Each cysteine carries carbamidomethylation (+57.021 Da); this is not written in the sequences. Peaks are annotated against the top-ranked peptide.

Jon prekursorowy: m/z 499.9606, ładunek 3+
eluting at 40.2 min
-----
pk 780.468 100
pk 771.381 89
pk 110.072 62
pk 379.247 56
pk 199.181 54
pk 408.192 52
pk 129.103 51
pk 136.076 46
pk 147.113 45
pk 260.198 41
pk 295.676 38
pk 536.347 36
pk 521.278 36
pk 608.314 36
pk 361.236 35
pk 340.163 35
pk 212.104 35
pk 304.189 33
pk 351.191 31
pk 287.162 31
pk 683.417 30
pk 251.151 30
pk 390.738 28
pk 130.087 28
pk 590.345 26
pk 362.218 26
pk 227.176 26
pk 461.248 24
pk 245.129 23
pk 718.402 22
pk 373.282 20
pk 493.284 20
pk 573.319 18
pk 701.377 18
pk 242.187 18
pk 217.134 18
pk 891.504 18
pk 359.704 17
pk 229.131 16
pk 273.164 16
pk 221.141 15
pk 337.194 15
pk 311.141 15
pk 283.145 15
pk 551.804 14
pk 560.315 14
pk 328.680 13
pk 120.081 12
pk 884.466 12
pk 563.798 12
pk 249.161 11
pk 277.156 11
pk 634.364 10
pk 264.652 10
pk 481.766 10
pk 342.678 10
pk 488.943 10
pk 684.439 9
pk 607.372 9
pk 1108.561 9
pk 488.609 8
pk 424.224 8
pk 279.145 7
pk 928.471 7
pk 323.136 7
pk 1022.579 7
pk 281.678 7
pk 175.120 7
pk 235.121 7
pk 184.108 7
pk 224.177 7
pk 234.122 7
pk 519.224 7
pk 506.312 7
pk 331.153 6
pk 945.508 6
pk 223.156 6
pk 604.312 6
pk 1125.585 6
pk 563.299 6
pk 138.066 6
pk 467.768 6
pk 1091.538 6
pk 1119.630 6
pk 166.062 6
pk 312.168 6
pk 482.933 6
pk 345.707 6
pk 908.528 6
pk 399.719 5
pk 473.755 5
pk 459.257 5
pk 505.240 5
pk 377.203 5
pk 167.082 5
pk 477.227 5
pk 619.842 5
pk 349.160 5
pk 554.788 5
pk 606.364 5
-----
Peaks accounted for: y1 +K at 147.113; y2 +L at 260.198; y3 +I at 373.282; y4 +Y at 536.347; y5 +F at 683.417; y6 +P at 780.468; y6^2+ at 390.738; y7 +Q at 908.528; y8 +N at 1022.579; y9 +P at 1119.630; y9^2+ at 560.315; b2 +KL at 242.187; b3 +H at 379.247; b5 +PN at 590.345; b5^2+ at 295.676; b6 +Q at 718.402; b6^2+ at 359.704; b8^2+ +PF at 481.766; b9 +Y at 1125.585; b9^2+ at 563.299; b10^2+ +I at 619.842; y1-H2O at 129.103; y1-NH3 at 130.087; y7-NH3 at 891.504; y9-NH3^2+ at 551.804; b2-H2O at 224.177; b3-H2O at 361.236; b3-NH3 at 362.218; b5-NH3 at 573.319; b5-NH3^2+ at 287.162; b6-NH3 at 701.377; b6-NH3^2+ at 351.191; b7-NH3^2+ at 399.719; b9-NH3 at 1108.561; b9-NH3^2+ at 554.788; int. PN-CO at 184.108; int. IL-CO at 199.181; int. PN at 212.104; int. PF-CO at 217.134; int. LH-CO at 223.156; int. IL at 227.176; int. HP at 235.121; int. PF at 245.129; int. YI-CO at 249.161; int. LH at 251.151; int. YI at 277.156; int. FY-CO at 283.145; int. FY at 311.141; int. PNQ at 340.163; int. HPN at 349.160; int. PFY at 408.192; int. FYI at 424.224; int. PFYI at 521.278; int. PFYIL at 634.364; Imm-H at 110.072; Imm-F at 120.081; Imm-Y at 136.076
Peptide call: KLHPNQPFYILK (confidence 0.99)
Modified residues: none | Elemental formula: C73H112N18O16 | Monoisotopic mass: 1496.8504 Da | Bond coverage: 10 of 11 | Protein match: Beta-galactoside alpha-2,6-sialyltransferase 1 (ST6GAL1, P15907) | Residues: 286-297 | Taxon: Homo sapiens

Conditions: The analysed material came from Homo sapiens. Digestion of the proteins employed trypsin. The spectra were recorded with HCD fragmentation.